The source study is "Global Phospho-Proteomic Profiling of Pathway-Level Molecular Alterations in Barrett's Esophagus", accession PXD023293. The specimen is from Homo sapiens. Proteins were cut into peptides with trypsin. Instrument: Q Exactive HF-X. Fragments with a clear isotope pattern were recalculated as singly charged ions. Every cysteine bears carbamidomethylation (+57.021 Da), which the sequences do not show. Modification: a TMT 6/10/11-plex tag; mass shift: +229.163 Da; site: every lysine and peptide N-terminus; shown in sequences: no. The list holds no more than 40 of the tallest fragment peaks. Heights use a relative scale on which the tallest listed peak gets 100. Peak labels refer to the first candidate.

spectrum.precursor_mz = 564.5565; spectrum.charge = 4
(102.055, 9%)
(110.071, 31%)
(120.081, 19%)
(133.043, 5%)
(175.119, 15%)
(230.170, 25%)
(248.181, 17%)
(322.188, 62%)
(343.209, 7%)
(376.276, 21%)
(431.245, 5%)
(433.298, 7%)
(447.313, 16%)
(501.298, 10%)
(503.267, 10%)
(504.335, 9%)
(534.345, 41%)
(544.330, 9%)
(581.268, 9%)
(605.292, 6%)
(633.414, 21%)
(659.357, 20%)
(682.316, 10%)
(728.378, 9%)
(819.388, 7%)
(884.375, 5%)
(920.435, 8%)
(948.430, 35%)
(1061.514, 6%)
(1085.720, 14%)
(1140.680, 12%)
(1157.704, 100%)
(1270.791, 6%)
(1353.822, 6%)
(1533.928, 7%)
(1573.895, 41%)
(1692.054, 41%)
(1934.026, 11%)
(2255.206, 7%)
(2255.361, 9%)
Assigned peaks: 1157.704 b6, 322.188 y2, 1573.895 b10, 230.170 intact tag, 120.081 imm. F, 175.119 y1, 1140.680 b6-NH3, 1934.026 b14, 501.298 b2, 682.316 y6, 544.330 int(AKD), 581.268 y5, 343.209 b4++, 2255.206 parent, 1270.791 b7, 1353.822 b8-H2O, 884.375 y8
Candidate peptides:
* RDLAKDITSDTSGDFR | 99%
PTMs: only the fixed ones | Formula: C90[13C]8H161N25[15N]2O33 | Mass error: +0.4 ppm | Explained intensity: 50%